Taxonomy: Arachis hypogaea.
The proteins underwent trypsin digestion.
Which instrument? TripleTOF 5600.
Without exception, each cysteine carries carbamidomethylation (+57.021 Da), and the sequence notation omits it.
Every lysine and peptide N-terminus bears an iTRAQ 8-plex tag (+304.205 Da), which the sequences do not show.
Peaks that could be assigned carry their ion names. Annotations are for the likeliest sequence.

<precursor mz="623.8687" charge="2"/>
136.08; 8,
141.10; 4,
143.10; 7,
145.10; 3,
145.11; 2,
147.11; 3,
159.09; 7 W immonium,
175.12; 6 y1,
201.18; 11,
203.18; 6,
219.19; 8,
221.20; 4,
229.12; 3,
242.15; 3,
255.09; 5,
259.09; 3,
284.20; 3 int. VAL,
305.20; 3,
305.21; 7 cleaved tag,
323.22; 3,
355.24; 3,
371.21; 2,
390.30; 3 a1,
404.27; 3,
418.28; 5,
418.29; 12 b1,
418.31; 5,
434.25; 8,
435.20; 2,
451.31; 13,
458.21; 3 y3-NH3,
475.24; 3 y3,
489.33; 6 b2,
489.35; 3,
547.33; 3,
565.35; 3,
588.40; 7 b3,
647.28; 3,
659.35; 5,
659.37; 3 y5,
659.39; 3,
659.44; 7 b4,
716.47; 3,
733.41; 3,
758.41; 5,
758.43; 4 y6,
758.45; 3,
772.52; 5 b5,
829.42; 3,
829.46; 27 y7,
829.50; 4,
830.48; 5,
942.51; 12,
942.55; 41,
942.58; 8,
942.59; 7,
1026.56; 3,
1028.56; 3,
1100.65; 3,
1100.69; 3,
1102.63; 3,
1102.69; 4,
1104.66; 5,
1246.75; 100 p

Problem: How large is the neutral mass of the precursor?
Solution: Subtract 1.00728 from the m/z and multiply the result by 2: 1245.723 Da.

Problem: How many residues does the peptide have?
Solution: Peptide length = 8 residues.

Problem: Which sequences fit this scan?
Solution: LAVALWNR
How sure: 99%
Runners-up: none found

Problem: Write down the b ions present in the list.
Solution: b1, b2, b3, b4 and b5.

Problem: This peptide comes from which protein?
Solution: Alpha-galactosidase (Ahy_A10g048738, A0A445B5X3), residues 412 to 419; number of other genes with the same peptide: 1.

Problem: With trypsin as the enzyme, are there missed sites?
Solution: Zero missed sites.

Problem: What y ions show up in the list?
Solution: y1, y3, y5, y6 and y7.